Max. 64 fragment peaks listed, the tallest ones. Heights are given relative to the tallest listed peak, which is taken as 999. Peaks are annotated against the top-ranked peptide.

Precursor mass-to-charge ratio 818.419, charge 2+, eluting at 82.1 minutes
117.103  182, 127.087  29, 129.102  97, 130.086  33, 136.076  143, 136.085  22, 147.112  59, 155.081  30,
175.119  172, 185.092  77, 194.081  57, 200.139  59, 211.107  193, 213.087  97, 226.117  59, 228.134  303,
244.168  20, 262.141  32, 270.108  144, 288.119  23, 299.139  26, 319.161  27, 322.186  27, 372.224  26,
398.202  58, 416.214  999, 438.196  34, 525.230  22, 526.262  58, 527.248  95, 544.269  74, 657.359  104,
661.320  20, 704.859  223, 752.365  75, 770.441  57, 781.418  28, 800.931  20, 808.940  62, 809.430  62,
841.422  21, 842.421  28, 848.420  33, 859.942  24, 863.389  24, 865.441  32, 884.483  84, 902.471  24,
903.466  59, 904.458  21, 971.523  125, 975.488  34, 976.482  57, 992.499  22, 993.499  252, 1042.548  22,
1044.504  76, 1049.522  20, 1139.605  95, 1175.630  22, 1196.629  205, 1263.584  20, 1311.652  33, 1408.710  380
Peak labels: 147.112 y_1 +K, 262.141 y_2 +D, 319.161 y_3 +G, 416.214 y_4 +P, 544.269 y_5 +Q, 657.359 y_6 +L, 770.441 y_7 +L, 884.483 y_8 +N, 971.523 y_9 +S, 1042.548 y_10 +A, 1139.605 y_11 +P, 1196.629 y_12 +G, 1311.652 y_13 +D, 1408.710 y_14 +P, 704.859 y_14++, 228.134 b_2 +VQ, 752.365 b_8, 129.102 y_1-H2O, 130.086 y_1-NH3, 398.202 y_4-H2O, 526.262 y_5-H2O, 527.248 y_5-NH3, 211.107 b_2-NH3, 200.139 a_2, 127.087 int GP-CO, 155.081 int GP, 185.092 int PD-CO, 213.087 int PD, 226.117 int QP, 270.108 int PDG, 438.196 int PDGPA, 525.230 int PDGPAS
Leading candidate: VQPDGPASNLLQPGDK, probability 99%
Modified residues: none
Formula: C70H114N20O25
Theoretical neutral mass: 1634.8264 Da
Share of listed intensity explained: 71%
Backbone bonds with an ion: 14 of 15
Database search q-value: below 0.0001
Source protein: Leucine-rich repeat-containing protein 7 (Lrrc7, Q80TE7)
Position in protein: 1437-1452
Protein's organism: Mus musculus
Measured neutral mass: 1634.823 Da
Order taken from the database: V1-Q2

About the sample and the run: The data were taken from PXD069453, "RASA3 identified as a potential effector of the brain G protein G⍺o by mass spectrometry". Sample source (organism): Mus musculus. Sample details: material: whole brain lysate immunoprecipitate; treatment: anti-Gαo IP, GDP; dose: 100 µM nucleotide; extract: gel plug in-gel tryptic digest. The protease used was trypsin. Fragmentation: HCD; instrument: Q Exactive Plus.